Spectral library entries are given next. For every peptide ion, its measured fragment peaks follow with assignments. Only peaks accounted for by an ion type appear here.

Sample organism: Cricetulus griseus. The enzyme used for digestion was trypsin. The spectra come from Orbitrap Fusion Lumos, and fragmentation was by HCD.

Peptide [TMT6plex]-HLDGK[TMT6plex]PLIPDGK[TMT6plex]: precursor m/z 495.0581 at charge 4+
185.092	6	internal-PD-CO
213.087	6	internal-PD
230.170	54	tag ion
298.174	9	b3++
323.192	22	y4++
326.685	13	b4++
337.212	53	b5+++
367.230	27	b1
369.563	10	b6+++
376.277	9	y1
415.287	8	y2-H2O
433.297	64	y2
480.314	6	b2
505.314	100	b5++
530.314	9	y3-H2O
548.325	55	y3
553.841	10	b6++
595.340	17	b3
610.382	42	b7++
645.377	63	y4
666.924	6	b8++
Est. probability: 99%

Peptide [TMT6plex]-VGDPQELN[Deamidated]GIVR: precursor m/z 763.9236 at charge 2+
175.119	24	y1
226.119	4	internal-PQ
230.170	39	tag ion
257.161	12	y2-NH3
286.140	3	internal-LN[Deamidated]G
301.244	11	a1
329.239	13	b1
355.162	7	internal-PQE
386.261	7	b2
427.266	4	y4-NH3
444.293	100	y4
468.245	3	internal-PQEL
501.287	94	b3
542.294	4	y5-NH3
559.320	25	y5
672.405	10	y6
726.399	7	b5
827.447	5	a6
855.442	17	b6
968.527	6	b7
1008.548	4	y9-H2O
1026.558	84	y9
1083.553	16	b8
1140.574	7	b9
1198.607	5	y11
Est. probability: 99%

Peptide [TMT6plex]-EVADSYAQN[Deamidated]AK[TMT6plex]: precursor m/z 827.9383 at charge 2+
230.170	48	tag ion
331.218	12	a1
359.213	38	b1
376.277	19	y1
430.286	10	a2
447.313	100	y2
458.282	21	b2
529.318	9	b3
562.340	32	y3
644.346	44	b4
690.400	7	y4
713.368	6	b5-H2O
731.379	17	b5
866.446	7	a6
876.431	7	b6-H2O
894.442	10	b6
937.481	5	a7
965.479	15	b7
1011.532	8	y7
1093.538	11	b8
1197.600	6	y9
1208.565	28	b9
1296.664	6	y10
Est. probability: 99%

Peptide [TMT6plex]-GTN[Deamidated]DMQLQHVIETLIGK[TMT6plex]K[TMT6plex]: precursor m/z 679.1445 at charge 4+
209.140	27	internal-HV-CO
230.171	38	tag ion
237.135	20	internal-HV
376.277	24	y1
395.782	17	y3++
452.324	20	y4++
503.268	45	b3
508.867	15	y5++
559.390	43	y6++
618.294	99	b4
619.790	9	b9-NH3++
623.912	57	y7++
628.302	32	b9++
729.988	67	y9++
749.335	44	b5
790.557	44	y3
798.518	30	y10++
849.399	16	a6
877.394	100	b6
903.641	22	y4
962.483	15	a7
990.478	50	b7
1016.725	10	y5
1090.543	15	a8
1117.773	11	y6
1118.536	93	b8
1246.815	13	y7
1359.900	13	y8
Est. probability: 95%

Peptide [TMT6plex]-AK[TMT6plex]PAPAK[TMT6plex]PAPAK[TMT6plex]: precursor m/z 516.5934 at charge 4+
230.170	100	tag ion
272.686	22	y3++
301.207	14	b1
329.736	32	b2++
376.275	26	y1
413.780	32	b4++
447.312	14	y2
451.305	28	b7+++
497.825	17	b6++
507.335	26	b9+++
507.669	32	b9+++ isotope
544.365	87	y3
615.401	18	y4
619.404	27	y8++
658.463	16	b2
676.453	24	b7++
694.443	23	internal-PAPAK[TMT6plex]
703.449	36	y10++
712.454	77	y5
826.552	11	b4
Est. probability: 99%

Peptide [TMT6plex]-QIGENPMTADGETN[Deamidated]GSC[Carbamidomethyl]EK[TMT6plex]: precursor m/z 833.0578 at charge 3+
173.092	3	internal-TA
187.071	4	internal-GE
229.100	4	internal-PM
230.170	19	tag ion
288.119	4	internal-TAD
302.098	3	internal-DGE
312.137	10	internal-PMT-H2O
330.148	5	internal-PMT
330.233	3	a1
358.229	15	b1
376.276	19	y1
471.312	14	b2
505.319	17	y2
528.334	10	b3
629.383	7	a4
657.377	27	b4
665.348	18	y3
743.424	9	a5
752.380	13	y4
754.392	3	b5-NH3
771.419	100	b5
809.402	26	y5
868.472	4	b6
924.429	22	y6
971.520	7	a7
999.512	10	b7
1025.477	17	y7
1100.561	4	b8
1171.601	3	b9
1211.541	5	y9
1326.566	4	y10
1397.605	4	y11
1498.659	3	y12
Est. probability: 99%